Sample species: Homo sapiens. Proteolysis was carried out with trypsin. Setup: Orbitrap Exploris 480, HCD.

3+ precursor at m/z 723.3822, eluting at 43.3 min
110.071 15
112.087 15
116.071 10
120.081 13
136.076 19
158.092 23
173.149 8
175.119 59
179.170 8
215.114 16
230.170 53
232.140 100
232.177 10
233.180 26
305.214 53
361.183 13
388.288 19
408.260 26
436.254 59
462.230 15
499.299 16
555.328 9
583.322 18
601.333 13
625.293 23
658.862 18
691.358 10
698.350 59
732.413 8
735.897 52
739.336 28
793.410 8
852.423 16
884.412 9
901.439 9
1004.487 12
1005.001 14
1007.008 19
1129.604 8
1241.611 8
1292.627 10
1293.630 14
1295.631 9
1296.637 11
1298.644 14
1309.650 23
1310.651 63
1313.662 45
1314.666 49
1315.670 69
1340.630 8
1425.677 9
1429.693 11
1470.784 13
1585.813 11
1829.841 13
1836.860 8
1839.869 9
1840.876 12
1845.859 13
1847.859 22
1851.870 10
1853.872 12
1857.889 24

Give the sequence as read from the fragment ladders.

The 3+ precursor at m/z 723.3822 corresponds to a neutral mass of 2167.125 Da.

Starting from water plus a proton (19.018), the y series reads from the C-terminus:
y1 175.119: +156.101 = R
y2 232.140: +57.021 = G
y3 361.183: +129.043 = E
y4 462.230: +101.047 = T
y5 625.293: +163.063 = Y
y6 739.336: +114.043 = N
y7 852.423: +113.087 = L/I
y? 1470.784: +618.361 = a gap of unknown composition
y? 1585.813: +115.029 = possibly D
MH+ minus the last y ion: 582.32 = maybe F + M, after taking off the terminal +304.21; order not shown

For the b series, read from the N-terminus and start from a proton (1.007):
b1 436.254: +435.247 = M with the terminal +304.21
b2 583.322: +147.068 = F
b3 698.350: +115.028 = possibly D
b? 884.412: +186.062 = maybe W, or A + D, or E + G; order not shown

b 884.412 plus y 852.423 differs from the neutral mass plus two protons by 432.30 = K(+304.21)

What the steps support is [TMTpro]-MF<115.028><186.062>K[TMTpro]LNYTEGR; they leave the rest open. L stands for leucine or isoleucine, which have the same mass.

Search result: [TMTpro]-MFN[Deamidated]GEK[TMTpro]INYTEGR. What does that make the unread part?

The gap of 115.028 is N[Deamidated], calculated 115.027.
The gap of 186.062 is GE, calculated 186.064.
Its calculated mass is 2167.123 Da, and the precursor gives 2167.125.

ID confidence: confident, 99%
Marked peaks:
y1	175.119
y2	232.140
y3	361.183
y4	462.230
y5	625.293
y6	739.336
y7	852.423
y10	1470.784
y10²⁺	735.897
y11	1585.813
y11²⁺	793.410
b1	436.254
b2	583.322
b3	698.350
b5	884.412
b6²⁺	658.862
y1-NH3	158.092
y2-NH3	215.114
a1	408.260
a2	555.328
R-NH3 immonium	112.087
F immonium	120.081
Y immonium	136.076
tag ion	305.214